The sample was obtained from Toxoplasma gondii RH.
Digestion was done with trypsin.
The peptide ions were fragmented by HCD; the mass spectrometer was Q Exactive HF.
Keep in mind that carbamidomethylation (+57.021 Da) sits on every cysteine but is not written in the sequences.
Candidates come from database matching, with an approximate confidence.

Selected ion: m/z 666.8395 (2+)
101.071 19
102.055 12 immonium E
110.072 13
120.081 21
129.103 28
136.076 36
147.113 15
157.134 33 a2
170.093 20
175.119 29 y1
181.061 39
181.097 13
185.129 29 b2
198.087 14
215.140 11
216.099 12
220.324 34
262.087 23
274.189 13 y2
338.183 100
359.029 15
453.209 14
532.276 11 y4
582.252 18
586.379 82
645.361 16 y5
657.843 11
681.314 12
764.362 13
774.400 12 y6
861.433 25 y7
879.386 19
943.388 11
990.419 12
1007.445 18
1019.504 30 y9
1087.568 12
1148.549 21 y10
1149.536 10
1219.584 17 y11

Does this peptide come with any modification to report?
None to report.

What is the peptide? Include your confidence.
IAEGTSELEEVR (very strong)

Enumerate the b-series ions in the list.
b2.

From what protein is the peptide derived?
High molecularmass nuclear antigen, putative (BN1205_025250, B9Q5E6), residues 388 to 399.

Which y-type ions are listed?
y1, y2, y4, y5, y6, y7, y9, y10 and y11.